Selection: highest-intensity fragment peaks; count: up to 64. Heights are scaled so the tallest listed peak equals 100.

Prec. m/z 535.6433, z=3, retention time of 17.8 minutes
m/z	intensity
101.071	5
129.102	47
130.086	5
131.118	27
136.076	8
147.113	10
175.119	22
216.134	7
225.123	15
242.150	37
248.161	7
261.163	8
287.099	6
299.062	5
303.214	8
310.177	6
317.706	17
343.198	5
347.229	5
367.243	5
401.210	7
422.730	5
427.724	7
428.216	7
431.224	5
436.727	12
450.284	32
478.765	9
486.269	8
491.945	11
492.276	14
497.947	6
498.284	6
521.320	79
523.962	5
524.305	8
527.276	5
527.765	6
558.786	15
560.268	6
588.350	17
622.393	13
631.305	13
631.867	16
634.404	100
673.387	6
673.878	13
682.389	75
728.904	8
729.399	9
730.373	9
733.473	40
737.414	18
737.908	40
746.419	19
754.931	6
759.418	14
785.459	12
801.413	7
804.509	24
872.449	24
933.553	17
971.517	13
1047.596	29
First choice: IQTSKNEAVLAFKR
Conf.: confident
Chemical formula: C71H121N21O21 | Share of listed intensity explained: 72% | Bonds covered: 13 of 13 | From protein: Alpha amylase catalytic region (Celly_2422, F0RHH3) | Position in protein: 406-419 | Precursor neutral mass: 1603.908 Da
Identified fragments: y5 at 634.404 | y4 at 521.320 | y12²⁺ at 682.389 | y13-NH3²⁺ at 737.908 | y6 at 733.473 | b2 at 242.150 | y3 at 450.284 | y9 at 1047.596 | b8 at 872.449 | y7 at 804.509 | y1 at 175.119 | y13²⁺ at 746.419 | y13-H2O²⁺ at 737.414 | y5²⁺ at 317.706 | y10²⁺ at 588.350 | y8 at 933.553 | y11²⁺ at 631.867 | b2-NH3 at 225.123 | b9 at 971.517 | y12-NH3²⁺ at 673.878 | b8²⁺ at 436.727 | y4²⁺ at 261.163 | y9²⁺ at 524.305 | y2 at 303.214 | b8-H2O²⁺ at 427.724 | b7 at 801.413 | internal-SK at 216.134 | b7²⁺ at 401.210 | b8-NH3²⁺ at 428.216 | y13³⁺+i at 498.284 | y13³⁺ at 497.947 | y12-H2O²⁺ at 673.387 | b3 at 343.198 | internal-TSKN at 431.224 | imm Q at 101.071 | y6²⁺ at 367.243
Probably co-isolated: DGNYFKVTK, charge 2, m/z 536.28; its peaks: y1 at 147.113 | y2 at 248.161 | b3 at 287.099 | y3 at 347.229 | y5 at 622.393 | y6 at 785.459

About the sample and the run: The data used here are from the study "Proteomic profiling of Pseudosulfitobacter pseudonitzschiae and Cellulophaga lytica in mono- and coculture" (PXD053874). Species in the dataset: Cellulophaga lytica and Pseudosulfitobacter pseudonitzschiae. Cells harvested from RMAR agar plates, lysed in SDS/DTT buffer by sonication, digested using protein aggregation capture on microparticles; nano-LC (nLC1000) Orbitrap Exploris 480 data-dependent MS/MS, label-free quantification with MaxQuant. Recorded for this sample: material: cells from agar colonies; medium: RMAR agar (1.2% agar). The digestion used trypsin. Instrument: Orbitrap Exploris 480, HCD.